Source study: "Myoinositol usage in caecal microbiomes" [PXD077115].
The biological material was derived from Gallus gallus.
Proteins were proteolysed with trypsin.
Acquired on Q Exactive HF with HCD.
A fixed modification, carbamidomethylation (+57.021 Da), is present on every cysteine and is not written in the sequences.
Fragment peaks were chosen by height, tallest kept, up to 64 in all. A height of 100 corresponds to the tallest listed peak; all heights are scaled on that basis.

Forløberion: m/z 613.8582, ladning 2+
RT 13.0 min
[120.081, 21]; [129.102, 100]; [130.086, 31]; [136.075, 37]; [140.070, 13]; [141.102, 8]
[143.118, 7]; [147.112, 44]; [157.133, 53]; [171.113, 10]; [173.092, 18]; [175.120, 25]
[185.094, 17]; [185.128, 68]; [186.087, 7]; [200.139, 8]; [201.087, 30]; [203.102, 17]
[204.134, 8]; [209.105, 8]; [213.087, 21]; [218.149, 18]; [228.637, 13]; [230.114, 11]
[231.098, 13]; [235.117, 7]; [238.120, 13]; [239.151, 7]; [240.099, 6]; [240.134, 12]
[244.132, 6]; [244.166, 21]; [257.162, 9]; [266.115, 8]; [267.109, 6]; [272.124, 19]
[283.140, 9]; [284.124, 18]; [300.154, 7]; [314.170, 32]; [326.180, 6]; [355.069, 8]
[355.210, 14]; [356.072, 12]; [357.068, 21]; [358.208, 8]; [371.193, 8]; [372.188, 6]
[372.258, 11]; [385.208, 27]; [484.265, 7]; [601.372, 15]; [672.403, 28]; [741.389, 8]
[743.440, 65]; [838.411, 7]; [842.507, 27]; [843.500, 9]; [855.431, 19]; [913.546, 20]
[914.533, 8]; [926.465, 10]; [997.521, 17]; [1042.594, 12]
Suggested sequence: LAEAVAATQKPK
How sure: very strong
PTMs: none
Chemical formula: C54H95N15O17
Calculated monoisotopic mass: 1225.7030 Da
Precursor error: -1.0 ppm
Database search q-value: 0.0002
Organism: Gallus gallus
Identified fragments: y1-18 = 129.102, y1-17 = 130.086, y1 = 147.112, a2 = 157.133, b2 = 185.128, y2 = 244.166, internal-AEA = 272.124, internal-EAV = 300.154, b3 = 314.170, internal-TQK = 358.208, internal-AEAV = 371.193, internal-AATQ = 372.188, y3 = 372.258, b4 = 385.208, y5 = 601.372, y6 = 672.403, y7 = 743.440, y8 = 842.507, y9 = 913.546, y10 = 1042.594